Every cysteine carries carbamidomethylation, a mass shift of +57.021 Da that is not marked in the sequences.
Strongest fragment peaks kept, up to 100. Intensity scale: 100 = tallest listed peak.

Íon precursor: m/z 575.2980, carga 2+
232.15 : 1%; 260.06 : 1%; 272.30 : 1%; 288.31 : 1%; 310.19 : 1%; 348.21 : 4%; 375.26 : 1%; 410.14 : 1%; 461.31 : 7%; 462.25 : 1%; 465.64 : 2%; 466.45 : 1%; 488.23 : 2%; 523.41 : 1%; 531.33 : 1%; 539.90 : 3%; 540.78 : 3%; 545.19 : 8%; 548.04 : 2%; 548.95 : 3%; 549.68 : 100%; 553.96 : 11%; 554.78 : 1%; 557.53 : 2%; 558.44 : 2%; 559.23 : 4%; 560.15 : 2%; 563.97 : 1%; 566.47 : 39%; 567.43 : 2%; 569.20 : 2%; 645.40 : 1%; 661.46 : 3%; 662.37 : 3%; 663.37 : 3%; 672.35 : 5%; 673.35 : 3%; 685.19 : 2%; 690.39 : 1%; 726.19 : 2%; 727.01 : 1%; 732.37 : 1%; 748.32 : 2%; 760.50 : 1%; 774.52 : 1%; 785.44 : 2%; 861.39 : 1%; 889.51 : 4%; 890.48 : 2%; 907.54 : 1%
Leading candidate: QNFDAIISNK
Reliability: confident, 99%
Molecular formula: C50H80N14O17 | Calculated monoisotopic mass: 1148.5826 Da | Intensity explained: 27% | Bond coverage: 2 of 9 | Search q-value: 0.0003 | Order not shown by the fragments: Q1-I6, S8-K10
Interpreted peaks: {"y3": 348.21, "y4": 461.31, "y4+i": 462.25, "b4-NH3": 488.23, "b5-NH3": 559.23, "parent-H2O^2": 566.47, "a6": 661.46, "b6-NH3": 672.35, "b6-NH3+i": 673.35}

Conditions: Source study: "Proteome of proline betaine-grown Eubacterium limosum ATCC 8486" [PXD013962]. Species sampled: Eubacterium limosum. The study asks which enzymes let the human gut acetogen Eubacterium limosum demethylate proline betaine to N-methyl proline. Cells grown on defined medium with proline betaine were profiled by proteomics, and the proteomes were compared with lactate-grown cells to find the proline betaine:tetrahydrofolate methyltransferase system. The sample: strain: ATCC 8486; material: cells; medium: defined medium with 50 mM proline betaine; treatment: growth substrate proline betaine. Enzyme: trypsin. Acquisition was done on Orbitrap Fusion. The fragment scans are low resolution (about ±0.5 m/z).